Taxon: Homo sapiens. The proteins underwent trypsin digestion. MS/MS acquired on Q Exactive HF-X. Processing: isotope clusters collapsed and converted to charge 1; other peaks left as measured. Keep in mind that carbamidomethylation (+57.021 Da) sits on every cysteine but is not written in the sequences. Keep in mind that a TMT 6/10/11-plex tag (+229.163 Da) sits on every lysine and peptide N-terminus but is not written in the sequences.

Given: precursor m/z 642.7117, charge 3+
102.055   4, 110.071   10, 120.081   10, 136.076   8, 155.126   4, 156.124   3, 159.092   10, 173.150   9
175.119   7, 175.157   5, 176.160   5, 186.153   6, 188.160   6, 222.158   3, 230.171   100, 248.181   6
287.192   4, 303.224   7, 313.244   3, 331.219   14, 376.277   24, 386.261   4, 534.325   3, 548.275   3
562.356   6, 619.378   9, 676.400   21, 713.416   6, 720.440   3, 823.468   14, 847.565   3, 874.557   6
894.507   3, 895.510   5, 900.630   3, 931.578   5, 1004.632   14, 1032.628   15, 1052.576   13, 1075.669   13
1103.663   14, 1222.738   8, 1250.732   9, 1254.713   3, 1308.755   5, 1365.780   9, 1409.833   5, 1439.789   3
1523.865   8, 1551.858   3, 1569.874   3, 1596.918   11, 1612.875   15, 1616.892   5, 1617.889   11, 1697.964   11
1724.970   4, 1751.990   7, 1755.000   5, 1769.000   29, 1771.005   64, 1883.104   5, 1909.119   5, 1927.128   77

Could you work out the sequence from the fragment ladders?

Precursor m/z 642.7117 at 3+ works out to 1925.113 Da neutral mass.

Take water plus a proton (19.018) as the start and read the y series from the C-terminus:
y1 376.277: +357.259 = K(+229.16)
y2 562.356: +186.079 = W
y3 619.378: +57.022 = G
y4 676.400: +57.022 = G
y5 823.468: +147.068 = F
y6 894.507: +71.039 = A
y8 1052.576: +158.069 = a gap consistent with A + S, or G + T
y9 1409.833: +357.257 = K(+229.16)
What remains between the final y ion and the whole peptide (MH+)? 516.29 = a gap consistent with M + R, or T + W, after taking off the terminal +229.16

Starting from a proton (1.007), the b series reads from the N-terminus:
b1 331.219: +330.212 = T with the terminal +229.16
b3 874.557: +543.338 = a gap consistent with K(+229.16) + W
b4 931.578: +57.021 = G
b5 1032.628: +101.050 = T
b6 1103.663: +71.035 = A
b7 1250.732: +147.069 = F

Given the precursor mass, the b ion at 331.219 and the y ion at 1409.833 break bonds that are 186.08 apart: W

The peptide that matches is TWKGTAFGGWK, with a calculated mass of 1925.113 Da.

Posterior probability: 99%
Peak annotations:
376.277 → y1
562.356 → y2
619.378 → y3
676.400 → y4
823.468 → y5
894.507 → y6
1052.576 → y8
1409.833 → y9
331.219 → b1
874.557 → b3
931.578 → b4
1032.628 → b5
1103.663 → b6
1250.732 → b7
303.224 → a1
1004.632 → a5
1075.669 → a6
1222.738 → a7
120.081 → F immonium
159.092 → W immonium
230.171 → cleaved tag